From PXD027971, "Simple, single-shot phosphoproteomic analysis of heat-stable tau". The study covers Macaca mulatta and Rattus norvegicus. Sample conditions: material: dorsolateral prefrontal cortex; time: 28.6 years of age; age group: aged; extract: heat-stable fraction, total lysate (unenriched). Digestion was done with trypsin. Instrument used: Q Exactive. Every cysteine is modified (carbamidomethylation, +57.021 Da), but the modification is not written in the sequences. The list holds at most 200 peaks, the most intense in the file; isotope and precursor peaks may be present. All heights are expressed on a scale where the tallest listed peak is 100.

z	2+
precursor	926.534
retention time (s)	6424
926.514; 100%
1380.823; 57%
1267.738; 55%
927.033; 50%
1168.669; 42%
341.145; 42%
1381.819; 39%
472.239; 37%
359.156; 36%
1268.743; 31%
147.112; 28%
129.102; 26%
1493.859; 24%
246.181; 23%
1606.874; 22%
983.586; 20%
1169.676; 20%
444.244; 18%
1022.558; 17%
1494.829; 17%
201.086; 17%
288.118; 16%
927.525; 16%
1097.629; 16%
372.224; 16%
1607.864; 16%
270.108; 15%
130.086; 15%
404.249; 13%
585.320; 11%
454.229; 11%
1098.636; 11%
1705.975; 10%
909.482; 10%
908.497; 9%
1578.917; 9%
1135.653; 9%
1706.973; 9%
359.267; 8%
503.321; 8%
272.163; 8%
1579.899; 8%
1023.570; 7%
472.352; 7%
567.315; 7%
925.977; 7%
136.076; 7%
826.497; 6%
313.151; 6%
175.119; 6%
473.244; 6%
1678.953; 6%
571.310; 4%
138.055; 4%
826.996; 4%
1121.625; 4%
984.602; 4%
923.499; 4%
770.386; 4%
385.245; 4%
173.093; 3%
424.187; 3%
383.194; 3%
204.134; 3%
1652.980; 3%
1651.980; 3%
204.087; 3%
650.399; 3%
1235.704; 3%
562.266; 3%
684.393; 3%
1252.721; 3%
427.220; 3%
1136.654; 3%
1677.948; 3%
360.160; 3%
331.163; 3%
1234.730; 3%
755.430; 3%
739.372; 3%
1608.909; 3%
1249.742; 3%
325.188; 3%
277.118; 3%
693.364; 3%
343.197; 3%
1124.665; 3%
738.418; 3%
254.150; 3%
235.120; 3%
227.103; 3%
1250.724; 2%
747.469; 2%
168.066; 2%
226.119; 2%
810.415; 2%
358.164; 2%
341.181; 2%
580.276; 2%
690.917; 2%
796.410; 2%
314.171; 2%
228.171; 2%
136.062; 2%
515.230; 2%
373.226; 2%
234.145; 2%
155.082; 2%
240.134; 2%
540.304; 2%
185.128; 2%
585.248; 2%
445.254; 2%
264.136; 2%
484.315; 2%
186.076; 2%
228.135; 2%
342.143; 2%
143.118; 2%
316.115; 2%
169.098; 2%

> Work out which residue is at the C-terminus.
Lysine, K.

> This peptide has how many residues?
The peptide has 17 residues.

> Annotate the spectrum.
147.112 (y(1) +K); 246.181 (y(2) +V); 359.267 (y(3) +I); 472.352 (y(4) +I); 983.586 (y(8)); 1097.629 (y(9) +N); 1168.669 (y(10) +A); 1267.738 (y(11) +V); 1380.823 (y(12) +I); 690.917 (y(12)^2+); 747.469 (y(13)^2+ +I); 1651.980 (y(15) +SA); 826.497 (y(15)^2+); 201.086 (b(2) +AE); 288.118 (b(3) +S); 359.156 (b(4) +A); 472.239 (b(5) +I); 585.320 (b(6) +I); 684.393 (b(7) +V); 755.430 (b(8) +A); 1606.874 (b(15)); 1705.975 (b(16) +V); 129.102 (y(1)-18); 130.086 (y(1)-17); 228.171 (y(2)-18); 540.304 (y(9)-18^2+); 1249.742 (y(11)-18); 1250.724 (y(11)-17); 270.108 (b(3)-18); 341.145 (b(4)-18); 454.229 (b(5)-18); 567.315 (b(6)-18); 173.093 (a(2)); 331.163 (a(4)); 444.244 (a(5)); 1677.948 (a(16)); 185.128 (int AI); 254.150 (int SAI-18); 272.163 (int SAI); 385.245 (int SAII); 738.418 (int PREEII); 360.160 (b(4) isotope); 473.244 (b(5) isotope); 826.996 (y(15)^2+ isotope); 1098.636 (y(9) isotope); 1169.676 (y(10) isotope); 1268.743 (y(11) isotope); 1381.819 (y(12) isotope); 1607.864 (b(15) isotope); 1652.980 (y(15) isotope); 1678.953 (a(16) isotope); 1706.973 (b(16) isotope)

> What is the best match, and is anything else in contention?
AESAIIVANPREEIIVK
Match probability: 0.99

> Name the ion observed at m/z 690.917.
m/z 690.917 is identified as y(12)^2+, representing the last 12 residues (IVANPREEIIVK), charge 2+.

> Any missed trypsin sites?
n = 1; after R11.

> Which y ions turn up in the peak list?
y1, y2, y3, y4, y8, y9, y10, y11, y12, y13 and y15.